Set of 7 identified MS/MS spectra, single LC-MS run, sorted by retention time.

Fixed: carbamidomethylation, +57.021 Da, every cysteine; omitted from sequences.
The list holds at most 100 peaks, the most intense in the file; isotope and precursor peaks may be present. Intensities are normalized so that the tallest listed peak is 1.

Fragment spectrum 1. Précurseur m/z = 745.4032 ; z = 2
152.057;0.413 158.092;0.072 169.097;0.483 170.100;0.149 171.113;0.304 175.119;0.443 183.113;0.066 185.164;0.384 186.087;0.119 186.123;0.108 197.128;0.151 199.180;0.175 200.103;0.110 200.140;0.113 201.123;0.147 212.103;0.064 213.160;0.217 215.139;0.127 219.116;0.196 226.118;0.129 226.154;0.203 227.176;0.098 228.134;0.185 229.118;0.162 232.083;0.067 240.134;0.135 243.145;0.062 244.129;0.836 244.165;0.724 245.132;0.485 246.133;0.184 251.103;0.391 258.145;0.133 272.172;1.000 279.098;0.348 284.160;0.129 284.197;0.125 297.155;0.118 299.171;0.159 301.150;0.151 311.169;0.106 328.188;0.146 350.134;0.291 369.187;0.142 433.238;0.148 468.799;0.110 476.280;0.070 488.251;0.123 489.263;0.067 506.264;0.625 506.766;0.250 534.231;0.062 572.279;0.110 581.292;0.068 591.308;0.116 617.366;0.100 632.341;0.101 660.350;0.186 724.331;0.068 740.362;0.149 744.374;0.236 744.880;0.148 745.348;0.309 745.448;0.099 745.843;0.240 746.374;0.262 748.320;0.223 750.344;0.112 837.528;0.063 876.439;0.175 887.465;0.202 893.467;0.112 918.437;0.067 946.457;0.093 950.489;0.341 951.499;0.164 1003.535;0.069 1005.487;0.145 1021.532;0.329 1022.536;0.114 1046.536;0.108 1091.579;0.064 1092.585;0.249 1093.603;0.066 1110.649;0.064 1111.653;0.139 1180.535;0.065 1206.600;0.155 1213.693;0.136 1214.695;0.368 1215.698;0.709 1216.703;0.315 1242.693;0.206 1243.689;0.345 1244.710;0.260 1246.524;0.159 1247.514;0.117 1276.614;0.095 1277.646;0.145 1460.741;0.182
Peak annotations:
489.263: y4
617.366: y5 +K
893.467: y7 +FE
950.489: y8 +G
1021.532: y9 +A
1092.585: y10 +A
1206.600: y11 +N
660.350: y12^2+ +L
171.113: b2 +GI
284.197: b3 +L
258.145: y2-H2O
876.439: y7-NH3
1003.535: y9-H2O
951.499: y8 M+1
1022.536: y9 M+1
Rank 1: GILNAAGFEKVNEK (0.90)
Calculated mass: 1488.7936 Da | Mass error: -1.2 ppm | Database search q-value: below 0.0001

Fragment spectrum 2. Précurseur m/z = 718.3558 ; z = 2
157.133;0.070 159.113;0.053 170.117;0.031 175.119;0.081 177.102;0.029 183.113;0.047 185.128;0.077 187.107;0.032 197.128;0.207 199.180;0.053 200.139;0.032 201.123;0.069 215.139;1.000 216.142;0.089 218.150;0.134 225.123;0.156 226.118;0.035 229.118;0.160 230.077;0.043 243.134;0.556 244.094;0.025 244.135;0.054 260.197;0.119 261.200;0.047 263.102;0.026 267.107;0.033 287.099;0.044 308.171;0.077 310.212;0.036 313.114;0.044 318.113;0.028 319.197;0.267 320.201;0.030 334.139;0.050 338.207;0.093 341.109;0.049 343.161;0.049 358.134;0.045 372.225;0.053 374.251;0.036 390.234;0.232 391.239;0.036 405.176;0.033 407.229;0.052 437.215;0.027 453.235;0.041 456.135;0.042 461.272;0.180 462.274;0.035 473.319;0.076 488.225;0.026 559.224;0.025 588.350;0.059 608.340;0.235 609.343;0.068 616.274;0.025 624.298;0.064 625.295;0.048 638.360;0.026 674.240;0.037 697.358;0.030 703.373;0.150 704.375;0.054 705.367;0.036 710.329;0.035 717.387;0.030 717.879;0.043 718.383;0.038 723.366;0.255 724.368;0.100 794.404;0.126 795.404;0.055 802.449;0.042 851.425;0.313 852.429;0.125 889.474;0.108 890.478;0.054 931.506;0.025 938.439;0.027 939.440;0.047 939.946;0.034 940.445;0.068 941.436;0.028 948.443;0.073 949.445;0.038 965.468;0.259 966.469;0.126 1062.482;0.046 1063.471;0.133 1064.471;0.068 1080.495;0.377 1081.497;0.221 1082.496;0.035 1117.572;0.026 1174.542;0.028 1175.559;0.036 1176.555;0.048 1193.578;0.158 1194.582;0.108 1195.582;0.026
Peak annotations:
218.150: y2 +AK
319.197: y3 +T
390.234: y4 +A
461.272: y5 +A
608.340: y6 +F
723.366: y7 +D
794.404: y8 +A
851.425: y9 +G
965.468: y10 +N
1080.495: y11 +D
1193.578: y12 +L
243.134: b2 +EL
200.139: y2-H2O
201.123: y2-NH3
372.225: y4-H2O
948.443: y10-NH3
1062.482: y11-H2O
1063.471: y11-NH3
1175.559: y12-H2O
1176.555: y12-NH3
225.123: b2-H2O
338.207: b3-H2O
453.235: b4-H2O
624.298: b6-H2O
215.139: a2
229.118: int LD
230.077: int DN
244.094: int GAD
263.102: int DF
287.099: int DNG
334.139: int ADF
343.161: int LDN
358.134: int DNGA
405.176: int ADFA
216.142: a2 M+1
244.135: b2 M+1
320.201: y3 M+1
391.239: y4 M+1
462.274: y5 M+1
609.343: y6 M+1
724.368: y7 M+1
795.404: y8 M+1
852.429: y9 M+1
949.445: y10-NH3 M+1
966.469: y10 M+1
1064.471: y11-NH3 M+1
1081.497: y11 M+1
1082.496: y11 M+2
1194.582: y12 M+1
1195.582: y12 M+2
Rank 1: ELLDNGADFAATAK (0.99)
Calculated mass: 1434.6991 Da | Mass error: -1.4 ppm | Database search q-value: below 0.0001

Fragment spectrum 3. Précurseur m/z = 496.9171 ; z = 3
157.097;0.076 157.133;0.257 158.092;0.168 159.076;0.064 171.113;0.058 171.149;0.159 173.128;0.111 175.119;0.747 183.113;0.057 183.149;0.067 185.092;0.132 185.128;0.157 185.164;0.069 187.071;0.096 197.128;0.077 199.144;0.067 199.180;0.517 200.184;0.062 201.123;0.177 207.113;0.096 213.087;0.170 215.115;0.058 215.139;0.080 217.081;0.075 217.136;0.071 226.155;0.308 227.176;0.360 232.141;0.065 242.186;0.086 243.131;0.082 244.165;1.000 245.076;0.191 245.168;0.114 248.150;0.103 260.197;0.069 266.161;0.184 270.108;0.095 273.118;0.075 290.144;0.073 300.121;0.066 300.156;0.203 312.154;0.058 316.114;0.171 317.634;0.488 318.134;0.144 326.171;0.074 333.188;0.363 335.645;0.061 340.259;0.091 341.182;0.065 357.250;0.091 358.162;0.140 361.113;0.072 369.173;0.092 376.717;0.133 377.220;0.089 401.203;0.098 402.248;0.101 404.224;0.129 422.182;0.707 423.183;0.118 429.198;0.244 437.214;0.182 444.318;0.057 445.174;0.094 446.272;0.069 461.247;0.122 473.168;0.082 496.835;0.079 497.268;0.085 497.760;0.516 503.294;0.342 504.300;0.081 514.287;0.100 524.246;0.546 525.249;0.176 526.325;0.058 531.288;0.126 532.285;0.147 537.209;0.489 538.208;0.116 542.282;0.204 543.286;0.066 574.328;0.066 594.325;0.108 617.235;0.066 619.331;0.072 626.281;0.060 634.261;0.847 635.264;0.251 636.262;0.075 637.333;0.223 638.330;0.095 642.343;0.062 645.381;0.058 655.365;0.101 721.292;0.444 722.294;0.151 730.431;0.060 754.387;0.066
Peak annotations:
175.119: y1 +R
422.182: y3 +SC
537.209: y4 +D
634.261: y5 +P
317.634: y5^2+
721.292: y6 +S
227.176: b2 +LI
340.259: b3 +I
526.325: b5 +AD
655.365: b6 +E
158.092: y1-NH3
617.235: y5-NH3
199.180: a2
300.121: int SPD
300.156: int IAD
316.114: int ADE
358.162: int DEI
429.198: int IADE
200.184: a2 M+1
318.134: y5^2+ M+1
423.183: y3 M+1
538.208: y4 M+1
635.264: y5 M+1
636.262: y5 M+2
722.294: y6 M+1
Rank 1: LIIADEISPDSCR (0.99)
Calculated mass: 1487.7290 Da | Mass error: +0.3 ppm | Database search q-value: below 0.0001
Probable co-eluting peptide: HKPIDYPKPDGVLSFDR (4+), giving b2 266.161, y2 290.144, y3 437.214, y4 524.246, y5 637.333, b6 754.387

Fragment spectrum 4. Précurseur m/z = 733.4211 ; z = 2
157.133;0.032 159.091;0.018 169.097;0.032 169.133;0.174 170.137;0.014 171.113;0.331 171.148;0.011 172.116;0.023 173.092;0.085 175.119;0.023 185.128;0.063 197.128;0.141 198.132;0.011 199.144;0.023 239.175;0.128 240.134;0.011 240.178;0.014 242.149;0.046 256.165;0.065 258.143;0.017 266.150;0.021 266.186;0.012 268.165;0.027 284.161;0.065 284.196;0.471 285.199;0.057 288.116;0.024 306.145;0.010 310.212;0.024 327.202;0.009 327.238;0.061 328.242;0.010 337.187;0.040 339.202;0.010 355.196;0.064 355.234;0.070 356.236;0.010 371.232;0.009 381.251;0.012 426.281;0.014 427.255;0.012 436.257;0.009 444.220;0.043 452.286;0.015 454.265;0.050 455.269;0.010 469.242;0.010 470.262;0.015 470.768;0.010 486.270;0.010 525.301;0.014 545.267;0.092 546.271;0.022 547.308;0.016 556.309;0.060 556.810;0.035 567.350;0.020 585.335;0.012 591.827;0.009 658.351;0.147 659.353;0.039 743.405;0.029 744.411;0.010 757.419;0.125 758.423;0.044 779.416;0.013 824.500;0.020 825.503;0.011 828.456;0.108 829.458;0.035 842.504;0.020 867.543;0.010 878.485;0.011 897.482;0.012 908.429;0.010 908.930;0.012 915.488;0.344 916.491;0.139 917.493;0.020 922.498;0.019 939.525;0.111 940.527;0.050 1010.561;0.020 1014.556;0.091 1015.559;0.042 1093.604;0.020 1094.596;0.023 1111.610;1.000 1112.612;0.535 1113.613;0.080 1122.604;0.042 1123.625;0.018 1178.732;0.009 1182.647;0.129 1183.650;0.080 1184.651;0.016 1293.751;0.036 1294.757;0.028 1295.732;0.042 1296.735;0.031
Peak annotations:
173.092: y2 +PG
288.116: y3 +D
444.220: y4 +R
545.267: y5 +T
658.351: y6 +L
757.419: y7 +V
828.456: y8 +A
915.488: y9 +S
1014.556: y10 +V
1111.610: y11 +P
556.309: y11^2+
1182.647: y12 +A
591.827: y12^2+
1295.732: y13 +L
171.113: b2 +VA
284.196: b3 +L
355.234: b4 +A
452.286: b5 +P
1178.732: b12
1293.751: b13 +D
897.482: y9-H2O
1093.604: y11-H2O
547.308: y11-H2O^2+
266.186: b3-H2O
327.238: a4
157.133: int AL-CO
169.097: int AP
169.133: int PV-CO
185.128: int AL
197.128: int PV
240.134: int VSA-H2O
256.165: int ALA
258.143: int VSA
266.150: int PVS-H2O
268.165: int APV
284.161: int PVS
355.196: int APVS
381.251: int LAPV
454.265: int PVSAV
486.270: int LTRD
567.350: int PVSAVL
170.137: int PV-CO M+1
172.116: b2 M+1
198.132: int PV M+1
285.199: b3 M+1
328.242: a4 M+1
356.236: b4 M+1
455.269: int PVSAV M+1
546.271: y5 M+1
556.810: y11^2+ M+1
659.353: y6 M+1
758.423: y7 M+1
829.458: y8 M+1
916.491: y9 M+1
917.493: y9 M+2
1015.559: y10 M+1
1112.612: y11 M+1
1113.613: y11 M+2
1183.650: y12 M+1
1184.651: y12 M+2
1294.757: b13 M+1
1296.735: y13 M+1
Rank 1: VALAPVSAVLTRDPG (0.99)
Calculated mass: 1464.8300 Da | Mass error: -1.6 ppm | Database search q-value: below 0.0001

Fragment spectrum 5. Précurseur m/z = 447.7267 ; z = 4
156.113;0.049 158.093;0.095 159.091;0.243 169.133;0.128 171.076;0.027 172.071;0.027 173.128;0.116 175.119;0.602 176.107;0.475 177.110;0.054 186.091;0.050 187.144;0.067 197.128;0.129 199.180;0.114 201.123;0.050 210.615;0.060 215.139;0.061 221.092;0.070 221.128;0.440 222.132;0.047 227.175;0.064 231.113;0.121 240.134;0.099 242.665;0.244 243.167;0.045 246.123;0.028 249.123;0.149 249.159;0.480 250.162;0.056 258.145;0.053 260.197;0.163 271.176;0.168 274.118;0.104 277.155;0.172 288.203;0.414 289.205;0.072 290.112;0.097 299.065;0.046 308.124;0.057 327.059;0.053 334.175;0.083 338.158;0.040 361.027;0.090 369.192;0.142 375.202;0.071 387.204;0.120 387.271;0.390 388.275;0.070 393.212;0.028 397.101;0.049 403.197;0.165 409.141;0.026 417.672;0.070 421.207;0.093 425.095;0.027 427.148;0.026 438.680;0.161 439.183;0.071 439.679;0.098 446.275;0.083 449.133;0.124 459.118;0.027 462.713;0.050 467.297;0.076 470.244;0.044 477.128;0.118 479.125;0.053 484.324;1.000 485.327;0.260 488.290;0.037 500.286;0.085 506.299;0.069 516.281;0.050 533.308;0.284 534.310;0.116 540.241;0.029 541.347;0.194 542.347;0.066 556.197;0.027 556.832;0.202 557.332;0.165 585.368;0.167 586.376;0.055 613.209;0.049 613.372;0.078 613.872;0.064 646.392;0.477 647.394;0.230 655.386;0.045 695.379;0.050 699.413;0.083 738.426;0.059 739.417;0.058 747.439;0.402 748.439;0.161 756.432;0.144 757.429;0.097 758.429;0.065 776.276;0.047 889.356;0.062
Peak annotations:
175.119: y1 +R
288.203: y2 +L
488.290: y4 +EA
387.204: y7^2+ +ADV
215.139: b2 +LT
158.093: y1-NH3
271.176: y2-NH3
197.128: b2-H2O
187.144: a2
289.205: y2 M+1
Rank 1: LTEAPATMAEADVEALR (0.90)
Calculated mass: 1786.8771 Da | Mass error: +0.3 ppm | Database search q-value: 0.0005

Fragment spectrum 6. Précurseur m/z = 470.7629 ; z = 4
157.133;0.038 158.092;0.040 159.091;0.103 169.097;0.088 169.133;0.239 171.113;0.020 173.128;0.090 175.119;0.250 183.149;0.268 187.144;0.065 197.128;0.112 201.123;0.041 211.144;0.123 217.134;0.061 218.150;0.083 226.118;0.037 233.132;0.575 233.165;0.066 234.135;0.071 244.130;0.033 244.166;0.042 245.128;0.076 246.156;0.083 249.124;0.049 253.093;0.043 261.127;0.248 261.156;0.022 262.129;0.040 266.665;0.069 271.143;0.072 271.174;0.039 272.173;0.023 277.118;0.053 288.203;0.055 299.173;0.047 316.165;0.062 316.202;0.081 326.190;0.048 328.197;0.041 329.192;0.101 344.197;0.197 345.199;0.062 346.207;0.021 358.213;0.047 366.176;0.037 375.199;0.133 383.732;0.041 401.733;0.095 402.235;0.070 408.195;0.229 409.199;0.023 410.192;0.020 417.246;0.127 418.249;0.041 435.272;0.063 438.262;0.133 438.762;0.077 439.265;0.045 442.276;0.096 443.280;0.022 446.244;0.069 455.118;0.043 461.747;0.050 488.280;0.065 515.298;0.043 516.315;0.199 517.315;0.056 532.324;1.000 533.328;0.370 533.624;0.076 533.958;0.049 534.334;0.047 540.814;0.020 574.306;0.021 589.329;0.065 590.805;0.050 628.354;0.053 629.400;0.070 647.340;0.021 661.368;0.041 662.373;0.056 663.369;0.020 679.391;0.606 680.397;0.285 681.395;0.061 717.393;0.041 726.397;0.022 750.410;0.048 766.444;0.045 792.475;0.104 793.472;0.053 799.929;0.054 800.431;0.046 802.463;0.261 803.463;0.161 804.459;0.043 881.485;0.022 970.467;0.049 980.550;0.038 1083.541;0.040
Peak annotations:
218.150: y2 +AK
346.207: y3 +Q
417.246: y4 +A
516.315: y5 +V
629.400: y6 +I
383.732: y7^2+ +H
881.485: y8 +D
980.550: y9 +V
726.397: y13^2+
799.929: y14^2+ +F
533.624: y14^3+
169.097: b2 +AP
201.123: y2-NH3
328.197: y3-H2O
717.393: y13-H2O^2+
418.249: y4 M+1
517.315: y5 M+1
533.958: y14^3+ M+1
800.431: y14^2+ M+1
Rank 1: APIFEDKVVDHIVAQAK (0.90)
Calculated mass: 1879.0203 Da | Mass error: +1.1 ppm | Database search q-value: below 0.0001

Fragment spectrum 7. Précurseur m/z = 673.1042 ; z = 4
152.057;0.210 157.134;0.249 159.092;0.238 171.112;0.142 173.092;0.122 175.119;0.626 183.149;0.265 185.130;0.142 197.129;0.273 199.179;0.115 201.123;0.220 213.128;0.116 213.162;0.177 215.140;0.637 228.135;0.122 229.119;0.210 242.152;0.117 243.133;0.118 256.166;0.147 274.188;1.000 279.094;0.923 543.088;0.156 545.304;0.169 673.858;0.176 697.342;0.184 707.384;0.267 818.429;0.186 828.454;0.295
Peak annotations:
175.119: y1 +R
274.188: y2 +V
545.304: y5 +GVD
697.342: y12^2+
256.166: b3 +AAL
828.454: b9
Rank 1: AALLATSEAVQQIFDRLGEMGVDVR (0.90)
Calculated mass: 2688.3905 Da | Mass error: -1.0 ppm | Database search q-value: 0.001

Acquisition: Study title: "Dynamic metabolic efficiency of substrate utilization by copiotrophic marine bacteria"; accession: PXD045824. Species listed for the study: Alteromonas macleodii and Ruegeria pomeroyi DSS-3. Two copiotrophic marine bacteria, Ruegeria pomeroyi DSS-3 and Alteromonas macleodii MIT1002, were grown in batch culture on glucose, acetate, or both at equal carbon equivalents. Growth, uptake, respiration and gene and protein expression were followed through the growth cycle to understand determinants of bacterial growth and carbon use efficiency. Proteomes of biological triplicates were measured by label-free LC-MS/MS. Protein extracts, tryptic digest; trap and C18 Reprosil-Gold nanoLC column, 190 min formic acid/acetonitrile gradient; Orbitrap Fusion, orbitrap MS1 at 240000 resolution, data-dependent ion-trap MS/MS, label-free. The sample: strain: DSS-3; material: cells; medium: glucose + acetate. For digestion, trypsin was used. Instrument = Orbitrap Fusion.